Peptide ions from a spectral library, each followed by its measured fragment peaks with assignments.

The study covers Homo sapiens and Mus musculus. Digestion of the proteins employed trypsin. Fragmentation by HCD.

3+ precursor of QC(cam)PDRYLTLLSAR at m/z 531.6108
110.0707=6.22  120.0807=4.28  128.0816=5.50  129.0658=22.02  129.1021=7.30  133.0429=8.08[C(cam) immonium]  136.0755=12.38[Y immonium]  146.0923=14.81  147.1123=5.64  158.0929=3.72[y1-NH3]
173.1283=10.58[internal LS-CO]  175.1190=16.55[y1]  185.1651=8.24  187.1436=4.22[internal LT-CO]  201.1238=6.00[internal LS]  215.1392=3.91[internal LT]  243.0896=10.99  244.0730=9.56  261.1011=4.38[a2]  271.0866=4.68[b2-H2O]
272.0686=6.60[b2-NH3]  289.0965=6.59[b2]  333.1878=17.11[y3]  446.2722=25.29[y4]  525.6083=48.58[p-H2O^3]  546.8294=11.58[y9^2]  559.3601=15.49[y5]  640.2495=7.53[b5-NH3]  643.8666=5.44[y11-H2O^2]  644.3502=22.57[y11-NH3^2]
652.8694=100.00[y11^2]  660.4052=20.83[y6]  732.8822=13.05[y12^2]  743.4163=5.25  744.4171=9.36  803.3135=10.64[b6-NH3]  916.3881=4.72  936.5502=4.76[y8]  999.4361=5.11  1017.4493=5.56[b8-NH3]
Assignment confidence: confident, 99%

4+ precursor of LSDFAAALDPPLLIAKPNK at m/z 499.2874
110.0713=22.46  120.0807=55.71[F immonium]  129.1021=57.37[y1-H2O]  130.0654=18.03  130.0863=13.17[y1-NH3]  136.0753=33.13  147.1126=31.64[y1]  157.0973=13.99  157.1336=20.74[internal AL-CO]  159.0916=15.05
170.0600=11.57  175.1178=8.38  183.1493=19.12[internal PL-CO]  185.0923=21.23  185.1288=14.50[internal AL]  187.1439=11.36  199.1804=12.51  201.1235=15.82[b2]  211.1445=14.79[internal PL]  215.1400=9.30
229.1181=14.33[internal LD]  358.2088=16.67[y3]  364.2384=16.21[y10^3]  421.1691=10.74[internal SDFA]  470.3230=17.15  471.3055=23.34  477.7886=8.59  497.3264=14.61[y9^2]  545.8523=100.00[y10^2]  557.3395=10.99[y5]
594.3448=15.30  670.4238=15.37[y6]  676.3298=12.88[b7]  698.3287=9.38  708.4274=9.83  769.3593=9.45  770.3871=12.16  783.5056=18.33[y7]  840.3995=14.26  993.6424=24.68[y9]
Assignment confidence: confident, 99%

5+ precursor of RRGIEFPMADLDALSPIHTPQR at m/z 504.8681
110.0712=20.68[H immonium]  120.0807=19.10[F immonium]  129.1022=15.93  136.0755=30.08  140.0702=14.27  175.1184=17.09[y1]  185.0921=13.66[internal SP]  185.1645=10.72  187.0712=11.16[internal AD]  199.1800=18.51
201.0875=14.27  201.1227=31.45[internal LS]  203.1024=59.47  227.1746=11.17  229.1193=11.30[internal DL]  231.0966=31.05  380.2166=31.86[b6^2]  400.2298=13.11[y3]  424.7398=24.51[y7^2]  468.2549=22.11[y8^2]
494.2635=28.37[b8^2]  497.2565=32.23  501.2806=11.40[y4]  507.7946=11.31  529.7824=12.21[b9^2]  543.3155=17.43  560.3162=14.17[y10^2]  577.2973=10.96  587.2944=100.00[b10^2]  596.6505=23.29
617.8288=18.68[y11^2]  626.2983=39.62  633.8395=10.88  638.3357=17.52[y5]  642.3564=10.57  701.3514=30.25[b12^2]  737.8914=15.27  739.3799=12.88  840.4333=16.06  848.4764=19.97[y7]
Assignment confidence: confident, 99%

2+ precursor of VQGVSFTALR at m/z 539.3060
110.0712=6.70  117.1021=22.52  120.0807=4.11[F immonium]  129.1021=5.76  130.0862=2.27  141.1021=2.66  147.1126=4.21  173.1283=4.08  175.1189=6.71[y1]  183.0762=3.19
183.1122=3.26  186.0872=3.73[internal QG]  194.0810=4.06  200.1031=5.65  200.1386=3.42[a2]  201.1255=2.21  211.1074=13.16[b2-NH3]  228.1340=23.94[b2]  240.1350=2.32  268.1296=2.26[b3-NH3]
285.1555=15.12[b3]  355.1603=2.15  356.2297=2.96  359.2404=2.93[y3]  424.7110=3.24  460.2925=6.64[y4]  480.7661=14.67[y9-H2O^2]  607.3556=7.79[y5]  656.3779=4.22  694.3880=37.28[y6]
741.4658=3.80  769.4608=2.52  776.3480=2.86  793.4564=8.55[y7]  833.4574=2.20[y8-NH3]  848.4205=3.96  850.4769=100.00[y8]  857.4869=4.08  961.5096=12.41[y9-NH3]  978.5379=5.36[y9]
Assignment confidence: confident, 99%